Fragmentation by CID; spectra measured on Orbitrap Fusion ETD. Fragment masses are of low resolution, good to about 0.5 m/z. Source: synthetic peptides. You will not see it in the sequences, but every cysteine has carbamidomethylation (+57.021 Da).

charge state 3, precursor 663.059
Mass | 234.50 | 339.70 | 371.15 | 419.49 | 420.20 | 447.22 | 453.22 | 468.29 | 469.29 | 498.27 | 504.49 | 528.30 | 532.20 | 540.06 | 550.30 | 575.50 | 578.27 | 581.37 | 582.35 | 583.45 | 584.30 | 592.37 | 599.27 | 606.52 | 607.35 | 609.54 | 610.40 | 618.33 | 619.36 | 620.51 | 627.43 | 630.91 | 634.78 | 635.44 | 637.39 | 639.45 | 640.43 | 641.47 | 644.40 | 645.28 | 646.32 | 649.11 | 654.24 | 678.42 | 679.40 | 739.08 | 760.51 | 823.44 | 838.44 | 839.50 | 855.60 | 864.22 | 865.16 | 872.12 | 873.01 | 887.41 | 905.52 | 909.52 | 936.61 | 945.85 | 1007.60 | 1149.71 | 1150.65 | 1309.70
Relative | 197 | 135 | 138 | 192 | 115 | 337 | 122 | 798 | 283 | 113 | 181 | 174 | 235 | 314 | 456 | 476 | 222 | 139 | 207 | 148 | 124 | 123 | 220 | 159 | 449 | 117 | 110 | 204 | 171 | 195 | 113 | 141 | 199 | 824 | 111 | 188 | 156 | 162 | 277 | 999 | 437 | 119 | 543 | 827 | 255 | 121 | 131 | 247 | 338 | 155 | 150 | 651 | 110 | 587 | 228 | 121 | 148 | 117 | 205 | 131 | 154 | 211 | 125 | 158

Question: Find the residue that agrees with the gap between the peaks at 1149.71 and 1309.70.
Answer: The match is cysteine (C) with carbamidomethylation: gap 159.99, residue mass 160.03.

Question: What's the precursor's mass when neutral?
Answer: Take the m/z, subtract 1.00728, multiply what remains by 3, and you get 1986.155 Da.

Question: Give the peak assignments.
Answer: y3 (371.15), y4 (468.29), y5 (581.37), y6 (678.42), y6++ (339.70), y7 (838.44), y8 (909.52), y17++ (872.12), b9 (936.61), b10 (1007.60), b10++ (504.49), b11++ (540.06), b12 (1149.71), b12++ (575.50), b13 (1309.70), b15++ (760.51), b5-H2O (550.30), b6 or y12++ (639.45), b8 or y16++ (823.44), y4 M+1 (469.29), y6 M+1 (679.40), y7 M+1 (839.50), b12 M+1 (1150.65)

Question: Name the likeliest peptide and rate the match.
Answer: MLPLLAALLAAACPLPPVR
Reliability: 99%

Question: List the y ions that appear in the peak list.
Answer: y3, y4, y5, y6, y7, y8 and y17.

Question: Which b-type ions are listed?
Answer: b9, b10, b11, b12, b13 and b15.

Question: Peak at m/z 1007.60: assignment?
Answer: m/z 1007.60 is due to b10, that is, the first 10 residues (MLPLLAALLA), charge 1+.